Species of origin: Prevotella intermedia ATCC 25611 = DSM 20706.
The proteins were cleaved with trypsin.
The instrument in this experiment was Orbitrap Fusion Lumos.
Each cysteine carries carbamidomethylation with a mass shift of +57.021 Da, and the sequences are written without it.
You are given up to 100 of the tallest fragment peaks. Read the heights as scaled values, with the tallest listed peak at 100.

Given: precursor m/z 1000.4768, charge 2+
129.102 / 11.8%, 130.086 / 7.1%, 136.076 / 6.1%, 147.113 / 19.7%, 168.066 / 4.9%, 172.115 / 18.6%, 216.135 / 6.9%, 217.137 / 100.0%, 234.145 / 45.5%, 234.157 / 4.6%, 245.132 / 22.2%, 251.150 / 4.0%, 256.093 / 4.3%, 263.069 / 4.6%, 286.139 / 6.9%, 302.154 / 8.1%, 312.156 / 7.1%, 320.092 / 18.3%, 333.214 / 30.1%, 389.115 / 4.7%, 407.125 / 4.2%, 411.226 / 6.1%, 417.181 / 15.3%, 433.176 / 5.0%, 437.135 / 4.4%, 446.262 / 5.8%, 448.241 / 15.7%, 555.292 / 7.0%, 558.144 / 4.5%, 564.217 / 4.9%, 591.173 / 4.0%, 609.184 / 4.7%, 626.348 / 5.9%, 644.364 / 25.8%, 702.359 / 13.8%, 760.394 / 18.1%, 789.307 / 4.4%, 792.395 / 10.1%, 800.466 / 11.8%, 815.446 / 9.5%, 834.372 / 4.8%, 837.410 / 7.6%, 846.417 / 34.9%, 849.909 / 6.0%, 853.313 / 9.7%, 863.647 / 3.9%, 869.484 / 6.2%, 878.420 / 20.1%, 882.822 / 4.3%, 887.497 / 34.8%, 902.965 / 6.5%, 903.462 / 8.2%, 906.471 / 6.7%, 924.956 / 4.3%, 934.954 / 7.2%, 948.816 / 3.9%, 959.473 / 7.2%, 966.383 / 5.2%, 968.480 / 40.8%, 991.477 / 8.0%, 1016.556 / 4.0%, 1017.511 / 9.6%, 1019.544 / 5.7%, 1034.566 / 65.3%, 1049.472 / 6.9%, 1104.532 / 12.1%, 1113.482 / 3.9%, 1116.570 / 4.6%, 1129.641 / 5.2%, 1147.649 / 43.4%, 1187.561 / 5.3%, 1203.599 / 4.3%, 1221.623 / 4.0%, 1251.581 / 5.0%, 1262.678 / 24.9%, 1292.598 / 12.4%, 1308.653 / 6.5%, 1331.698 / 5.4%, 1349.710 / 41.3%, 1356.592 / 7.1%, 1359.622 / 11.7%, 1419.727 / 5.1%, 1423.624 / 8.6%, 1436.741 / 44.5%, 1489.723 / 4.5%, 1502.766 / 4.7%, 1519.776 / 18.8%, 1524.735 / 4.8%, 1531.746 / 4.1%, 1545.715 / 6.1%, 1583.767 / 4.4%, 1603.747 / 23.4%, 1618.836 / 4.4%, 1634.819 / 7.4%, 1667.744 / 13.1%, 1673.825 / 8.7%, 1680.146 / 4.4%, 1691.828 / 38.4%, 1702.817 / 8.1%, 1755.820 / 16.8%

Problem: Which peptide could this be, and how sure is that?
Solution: MIGDM[Oxidation]SSDIFSRPVDVSK
How sure: confident
Alternatives: none

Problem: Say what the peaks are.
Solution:
| m/z | ion |
|---|---|
| 147.11 | y1 |
| 234.15 | y2 |
| 333.21 | y3 |
| 448.24 | y4 |
| 644.36 | y6 |
| 800.47 | y7 |
| 887.50 | y8 |
| 1034.57 | y9 |
| 1147.65 | y10 |
| 1262.68 | y11 |
| 1349.71 | y12 |
| 1436.74 | y13 |
| 1583.77 | y14 |
| 792.40 | y14^2 |
| 849.91 | y15^2 |
| 1755.82 | y16 |
| 878.42 | y16^2 |
| 934.95 | y17^2 |
| 245.13 | b2 |
| 302.15 | b3 |
| 417.18 | b4 |
| 564.22 | b5 |
| 853.31 | b8 |
| 1356.59 | b12 |
| 1667.74 | b15 |
| 834.37 | b15^2 |
| 129.10 | y1-H2O |
| 130.09 | y1-NH3 |
| 216.14 | y2-H2O |
| 626.35 | y6-H2O |
| 869.48 | y8-H2O |
| 1016.56 | y9-H2O |
| 1129.64 | y10-H2O |
| 1331.70 | y12-H2O |
| 1419.73 | y13-NH3 |
| 1519.78 | y14-CH4SO |
| 760.39 | y14-CH4SO^2 |
| 1691.83 | y16-CH4SO |
| 846.42 | y16-CH4SO^2 |
| 902.97 | y17-CH4SO^2 |
| 789.31 | b8-CH4SO |
| 1292.60 | b12-CH4SO |
| 1603.75 | b15-CH4SO |
| 1702.82 | b16-CH4SO |
| 217.14 | a2 |
| 968.48 | parent-CH4SO^2 |
| 991.48 | parent-H2O^2 |
| 263.07 | internal DM[Oxidation] |
| 286.14 | internal IGD |
| 312.16 | internal PVD |
| 320.09 | internal GDM[Oxidation] |
| 407.13 | internal GDM[Oxidation]S |
| 411.23 | internal PVDV |
| 433.18 | internal IGDM[Oxidation] |
| 437.14 | internal DM[Oxidation]SS |
| 903.46 | y17-CH4SO^2 iso1 |

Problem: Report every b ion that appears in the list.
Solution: b2, b3, b4, b5, b8, b12 and b15.

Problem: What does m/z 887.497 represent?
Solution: That's y8 at m/z 887.497, in other words the last 8 residues (SRPVDVSK), charge 1+.

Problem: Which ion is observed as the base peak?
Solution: The peak at m/z 217.137 is assigned to a2, which represents the first 2 residues (MI), charge 1+, minus CO.